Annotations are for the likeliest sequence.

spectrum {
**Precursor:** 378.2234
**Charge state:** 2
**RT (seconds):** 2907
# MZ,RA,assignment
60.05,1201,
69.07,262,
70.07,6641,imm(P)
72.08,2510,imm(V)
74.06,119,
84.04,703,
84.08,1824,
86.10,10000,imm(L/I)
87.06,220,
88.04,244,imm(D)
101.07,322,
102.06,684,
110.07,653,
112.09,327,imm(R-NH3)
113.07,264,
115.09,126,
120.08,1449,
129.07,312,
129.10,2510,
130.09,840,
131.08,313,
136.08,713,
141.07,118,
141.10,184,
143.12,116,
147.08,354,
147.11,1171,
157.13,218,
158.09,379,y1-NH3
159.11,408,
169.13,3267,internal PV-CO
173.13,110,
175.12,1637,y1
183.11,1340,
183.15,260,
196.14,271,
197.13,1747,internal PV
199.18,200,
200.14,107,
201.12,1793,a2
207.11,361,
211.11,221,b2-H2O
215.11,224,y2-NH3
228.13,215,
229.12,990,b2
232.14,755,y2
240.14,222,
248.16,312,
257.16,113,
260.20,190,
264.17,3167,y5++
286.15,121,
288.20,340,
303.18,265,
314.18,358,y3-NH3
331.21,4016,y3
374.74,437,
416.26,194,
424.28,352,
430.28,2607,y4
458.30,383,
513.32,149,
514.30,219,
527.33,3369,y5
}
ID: LDPVVGR
How sure: 0.90
Other contenders: IDPVVGR 0.05
The sequence fits with Ile and with Leu.
Elemental formula: C33H58N10O10 | Monoisotopic mass: 754.4337 Da | Mass error: -2.0 ppm | Intensity explained: 68% | Measured neutral mass: 754.432 Da | Stretches of unproven order: L1-D2

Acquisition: This sample is of Glycine max origin. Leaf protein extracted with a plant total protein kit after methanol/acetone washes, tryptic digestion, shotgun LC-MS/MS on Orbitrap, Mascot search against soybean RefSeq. Conditions of this sample: material: leaf; setting: growth chamber, vermiculite; time: 28 days after planting. The protease here was trypsin. MS used: Q Exactive HF.